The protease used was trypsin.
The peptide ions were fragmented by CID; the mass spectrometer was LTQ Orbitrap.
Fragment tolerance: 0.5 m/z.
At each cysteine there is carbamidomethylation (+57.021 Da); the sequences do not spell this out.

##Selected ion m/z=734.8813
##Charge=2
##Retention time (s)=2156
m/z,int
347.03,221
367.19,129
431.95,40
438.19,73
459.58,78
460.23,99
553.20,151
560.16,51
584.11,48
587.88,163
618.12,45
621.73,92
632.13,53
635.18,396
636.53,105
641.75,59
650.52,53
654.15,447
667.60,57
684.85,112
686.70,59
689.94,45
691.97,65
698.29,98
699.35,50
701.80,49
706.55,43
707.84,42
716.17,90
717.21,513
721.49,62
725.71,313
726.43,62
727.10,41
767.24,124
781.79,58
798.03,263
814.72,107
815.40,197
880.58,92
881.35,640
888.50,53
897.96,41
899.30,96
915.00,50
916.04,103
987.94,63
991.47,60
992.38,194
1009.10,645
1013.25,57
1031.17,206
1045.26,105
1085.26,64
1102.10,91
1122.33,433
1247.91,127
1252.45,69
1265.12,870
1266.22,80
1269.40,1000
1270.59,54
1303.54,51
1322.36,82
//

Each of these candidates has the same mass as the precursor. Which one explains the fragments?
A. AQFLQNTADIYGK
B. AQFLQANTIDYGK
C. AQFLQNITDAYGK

The peptide is AQFLQNITDAYGK (C).

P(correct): 99%
Fragment ions: 1269.40 is y11 | 1009.10 is y9 | 881.35 is y8 | 654.15 is y6 | 1122.33 is y10 | 635.18 is y11(2+) | 725.71 is precursor-18(2+) | 347.03 is b3 | 1031.17 is b9 | 815.40 is b7 | 992.38 is y9-17 | 553.20 is y5 | 367.19 is y3 | 767.24 is y7 | 460.23 is b4 | 899.30 is b8-17 | 1322.36 is b12 | 438.19 is y4 | 1252.45 is y11-17 | 1085.26 is b10-17 | 991.47 is y9-18 | 1013.25 is b9-18 | 1270.59 is y11 iso1 | 560.16 is a5